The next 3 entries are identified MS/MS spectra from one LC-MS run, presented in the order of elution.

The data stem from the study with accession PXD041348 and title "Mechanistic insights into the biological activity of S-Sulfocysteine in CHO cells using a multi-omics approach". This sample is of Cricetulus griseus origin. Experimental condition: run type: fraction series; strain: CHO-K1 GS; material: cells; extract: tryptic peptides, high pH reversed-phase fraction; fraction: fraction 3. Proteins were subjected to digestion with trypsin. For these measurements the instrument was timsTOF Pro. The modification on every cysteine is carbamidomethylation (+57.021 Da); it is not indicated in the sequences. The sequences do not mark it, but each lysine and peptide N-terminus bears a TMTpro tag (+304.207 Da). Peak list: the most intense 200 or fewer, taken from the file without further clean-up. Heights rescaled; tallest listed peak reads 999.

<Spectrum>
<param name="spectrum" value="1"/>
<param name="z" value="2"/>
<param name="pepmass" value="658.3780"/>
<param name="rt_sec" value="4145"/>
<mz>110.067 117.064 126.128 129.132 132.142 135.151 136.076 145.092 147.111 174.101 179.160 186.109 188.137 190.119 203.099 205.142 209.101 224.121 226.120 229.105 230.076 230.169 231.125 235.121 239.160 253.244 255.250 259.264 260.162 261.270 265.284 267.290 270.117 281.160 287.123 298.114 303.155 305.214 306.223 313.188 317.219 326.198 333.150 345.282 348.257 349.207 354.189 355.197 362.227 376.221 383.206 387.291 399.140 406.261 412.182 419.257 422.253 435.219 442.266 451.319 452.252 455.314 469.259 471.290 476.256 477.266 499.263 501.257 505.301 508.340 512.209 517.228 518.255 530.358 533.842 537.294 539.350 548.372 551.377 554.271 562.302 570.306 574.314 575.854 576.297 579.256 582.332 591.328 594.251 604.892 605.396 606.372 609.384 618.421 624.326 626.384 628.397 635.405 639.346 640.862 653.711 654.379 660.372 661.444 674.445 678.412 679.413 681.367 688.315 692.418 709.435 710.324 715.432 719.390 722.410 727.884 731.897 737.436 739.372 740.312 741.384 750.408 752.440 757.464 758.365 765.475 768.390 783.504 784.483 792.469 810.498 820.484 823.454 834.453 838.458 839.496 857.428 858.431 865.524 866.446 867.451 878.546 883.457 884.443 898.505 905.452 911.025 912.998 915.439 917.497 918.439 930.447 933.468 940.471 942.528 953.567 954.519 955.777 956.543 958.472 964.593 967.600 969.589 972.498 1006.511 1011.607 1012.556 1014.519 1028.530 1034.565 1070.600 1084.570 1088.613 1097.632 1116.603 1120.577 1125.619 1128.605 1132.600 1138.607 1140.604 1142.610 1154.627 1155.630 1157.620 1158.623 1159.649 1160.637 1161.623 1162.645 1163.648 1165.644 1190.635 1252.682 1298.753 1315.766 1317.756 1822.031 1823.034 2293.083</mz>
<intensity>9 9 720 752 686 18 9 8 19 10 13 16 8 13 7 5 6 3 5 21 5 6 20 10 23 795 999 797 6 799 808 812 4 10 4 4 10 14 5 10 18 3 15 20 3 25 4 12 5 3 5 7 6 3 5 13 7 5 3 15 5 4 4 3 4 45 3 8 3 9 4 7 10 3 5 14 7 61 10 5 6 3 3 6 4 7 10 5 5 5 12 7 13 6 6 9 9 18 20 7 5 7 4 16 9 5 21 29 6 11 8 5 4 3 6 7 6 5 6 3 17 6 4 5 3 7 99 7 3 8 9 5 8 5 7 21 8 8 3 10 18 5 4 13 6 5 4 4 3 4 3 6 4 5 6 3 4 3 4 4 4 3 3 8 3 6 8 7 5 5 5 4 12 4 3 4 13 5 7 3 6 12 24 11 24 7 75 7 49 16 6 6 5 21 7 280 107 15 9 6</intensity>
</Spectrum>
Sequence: GDFGSPK
Match probability: 90%
PTMs: only the fixed ones; Theoretical neutral mass: 1314.7429 Da; From protein: DNA damage-binding protein 1 (Ddb1, A0A9J7FL88); Residues: 187-193; Observed mass: 1314.741 Da
Identified fragments:
y1	451.319
y2	548.372
y3	635.405
y4	692.418
y5	839.496
y6	954.519
b2	477.266
b3	624.326
b5	768.390
y6-NH3^2	469.259
whole tag	305.214
tag reporter	126.128
tag reporter	129.132
tag reporter	132.142
tag reporter	135.151

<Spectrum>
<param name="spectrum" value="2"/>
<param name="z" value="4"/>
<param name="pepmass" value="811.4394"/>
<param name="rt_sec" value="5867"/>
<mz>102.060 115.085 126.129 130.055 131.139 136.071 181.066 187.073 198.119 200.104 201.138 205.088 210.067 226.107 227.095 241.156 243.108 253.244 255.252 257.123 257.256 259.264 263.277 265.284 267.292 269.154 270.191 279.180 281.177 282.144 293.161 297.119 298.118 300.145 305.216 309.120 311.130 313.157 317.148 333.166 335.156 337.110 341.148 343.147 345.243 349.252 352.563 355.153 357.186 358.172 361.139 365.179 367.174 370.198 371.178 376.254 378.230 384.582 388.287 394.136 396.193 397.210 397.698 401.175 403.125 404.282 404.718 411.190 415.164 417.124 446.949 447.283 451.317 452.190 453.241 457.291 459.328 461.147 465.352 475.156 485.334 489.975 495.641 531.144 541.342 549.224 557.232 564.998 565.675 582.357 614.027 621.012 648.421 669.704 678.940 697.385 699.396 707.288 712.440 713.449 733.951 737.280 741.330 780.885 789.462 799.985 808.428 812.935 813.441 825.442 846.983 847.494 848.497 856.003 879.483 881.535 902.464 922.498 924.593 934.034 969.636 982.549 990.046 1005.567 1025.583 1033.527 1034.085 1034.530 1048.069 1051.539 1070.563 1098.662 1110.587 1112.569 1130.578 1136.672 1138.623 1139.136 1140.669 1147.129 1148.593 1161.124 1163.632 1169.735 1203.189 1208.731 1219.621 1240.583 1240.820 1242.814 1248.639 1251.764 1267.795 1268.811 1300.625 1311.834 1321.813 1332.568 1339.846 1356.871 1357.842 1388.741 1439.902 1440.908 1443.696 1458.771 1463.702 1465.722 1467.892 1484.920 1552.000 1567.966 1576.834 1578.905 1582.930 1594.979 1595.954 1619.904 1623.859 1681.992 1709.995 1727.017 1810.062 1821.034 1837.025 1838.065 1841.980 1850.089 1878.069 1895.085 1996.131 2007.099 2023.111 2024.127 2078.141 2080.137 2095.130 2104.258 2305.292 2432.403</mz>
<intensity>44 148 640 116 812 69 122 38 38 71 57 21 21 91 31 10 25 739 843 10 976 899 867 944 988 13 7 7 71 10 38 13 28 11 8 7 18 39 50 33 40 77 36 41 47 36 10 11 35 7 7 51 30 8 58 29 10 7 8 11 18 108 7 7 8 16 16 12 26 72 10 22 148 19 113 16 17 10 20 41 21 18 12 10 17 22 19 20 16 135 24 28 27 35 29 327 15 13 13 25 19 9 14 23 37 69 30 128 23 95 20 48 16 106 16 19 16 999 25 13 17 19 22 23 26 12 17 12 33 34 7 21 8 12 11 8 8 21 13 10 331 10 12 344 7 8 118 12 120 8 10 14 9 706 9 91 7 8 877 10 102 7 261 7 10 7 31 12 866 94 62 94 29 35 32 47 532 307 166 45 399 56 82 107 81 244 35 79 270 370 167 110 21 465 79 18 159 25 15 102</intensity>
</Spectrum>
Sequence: VLRPQVTAVAQQNQGEAPEPQDMK
Match probability: 99%
PTMs: only the fixed ones; Theoretical neutral mass: 3241.7374 Da; Observed mass: 3241.728 Da
Identified fragments:
y1	451.317
y2	582.357
y3	697.385
y4	825.442
y5	922.498
y6	1051.539
y7	1148.593
y8	1219.621
b1	404.282
b8	1169.735
b9	1268.811
b10	1339.846
b11	1467.892
b12	1595.954
b13	1709.995
b14	1838.065
b15	1895.085
b16	2024.127
b17	2095.130
b17^2	1048.069
b19^2	1161.124
y4-NH3	808.428
y4-NH3^2	404.718
y5-NH3^2	453.241
y6-H2O	1033.527
y7-H2O	1130.578
b5-NH3	881.535
b7-NH3^2	541.342
b9-NH3	1251.764
b10-H2O	1321.813
b12-NH3	1578.905
b12-H2O^2	789.462
b13-NH3^2	846.983
b14-NH3	1821.034
b15-NH3	1878.069
b16-NH3	2007.099
b17-NH3	2078.141
a10	1311.834
a11	1439.902
a12	1567.966
a13	1681.992
a14	1810.062
a16	1996.131
int. GE	187.073
int. AQ	200.104
int. QN	243.108
int. QQ	257.123
int. LR	270.191
whole tag	305.216
tag reporter	126.129
tag reporter	131.139
y6-H2O isotope	1034.530
a11 isotope	1440.908

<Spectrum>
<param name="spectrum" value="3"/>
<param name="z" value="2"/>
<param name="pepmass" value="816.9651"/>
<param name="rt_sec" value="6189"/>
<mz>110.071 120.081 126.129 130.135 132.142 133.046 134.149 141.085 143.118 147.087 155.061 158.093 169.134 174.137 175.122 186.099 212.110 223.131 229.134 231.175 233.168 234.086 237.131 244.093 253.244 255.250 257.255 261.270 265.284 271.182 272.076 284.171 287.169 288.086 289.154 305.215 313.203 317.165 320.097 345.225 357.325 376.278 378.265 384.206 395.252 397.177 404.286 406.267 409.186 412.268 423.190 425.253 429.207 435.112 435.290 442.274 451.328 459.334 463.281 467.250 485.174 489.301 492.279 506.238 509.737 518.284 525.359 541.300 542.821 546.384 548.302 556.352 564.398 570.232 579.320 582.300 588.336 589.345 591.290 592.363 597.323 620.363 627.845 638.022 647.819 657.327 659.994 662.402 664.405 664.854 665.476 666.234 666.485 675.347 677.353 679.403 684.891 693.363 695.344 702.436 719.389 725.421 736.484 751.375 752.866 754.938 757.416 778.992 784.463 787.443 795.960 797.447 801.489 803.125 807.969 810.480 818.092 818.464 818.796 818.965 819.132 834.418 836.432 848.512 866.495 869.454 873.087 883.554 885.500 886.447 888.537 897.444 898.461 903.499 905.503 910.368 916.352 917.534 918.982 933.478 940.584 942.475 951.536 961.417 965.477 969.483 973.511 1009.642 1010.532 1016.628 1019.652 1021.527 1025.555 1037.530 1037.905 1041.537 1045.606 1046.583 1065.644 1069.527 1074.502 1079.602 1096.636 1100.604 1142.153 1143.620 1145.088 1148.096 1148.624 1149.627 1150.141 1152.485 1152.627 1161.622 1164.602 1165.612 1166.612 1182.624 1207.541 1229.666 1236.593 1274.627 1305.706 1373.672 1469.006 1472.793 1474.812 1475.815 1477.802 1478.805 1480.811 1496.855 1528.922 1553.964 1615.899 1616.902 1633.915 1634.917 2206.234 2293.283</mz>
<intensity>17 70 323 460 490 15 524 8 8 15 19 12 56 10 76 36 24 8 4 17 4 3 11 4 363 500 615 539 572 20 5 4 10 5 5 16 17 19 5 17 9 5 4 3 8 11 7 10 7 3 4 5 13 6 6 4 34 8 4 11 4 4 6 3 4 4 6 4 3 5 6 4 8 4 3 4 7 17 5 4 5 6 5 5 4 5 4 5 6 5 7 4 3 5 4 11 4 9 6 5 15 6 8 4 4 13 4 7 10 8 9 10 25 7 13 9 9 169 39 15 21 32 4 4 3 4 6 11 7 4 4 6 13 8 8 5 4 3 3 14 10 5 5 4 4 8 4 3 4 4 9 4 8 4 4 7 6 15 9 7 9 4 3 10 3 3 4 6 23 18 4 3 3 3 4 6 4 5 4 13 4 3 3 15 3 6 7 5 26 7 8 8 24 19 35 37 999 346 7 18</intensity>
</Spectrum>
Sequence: VECGFATIK
Match probability: 90%
PTMs: only the fixed ones; Theoretical neutral mass: 1631.9202 Da; From protein: alpha-1,2-Mannosidase (LOC100753801, A0A3L7HDR0); Residues: 406-414; Observed mass: 1631.916 Da
Identified fragments:
y1	451.328
y2	564.398
y4	736.484
y5	883.554
y6	940.584
y7	1100.604
y8	1229.666
b1	404.286
b3	693.363
b5	897.444
b7	1069.527
b8	1182.624
b3-H2O	675.347
b8-H2O	1164.602
a5	869.454
a7	1041.537
parent-H2O^2	807.969
Imm-F	120.081
whole tag	305.215
tag reporter	126.129
tag reporter	130.135
tag reporter	132.142
tag reporter	134.149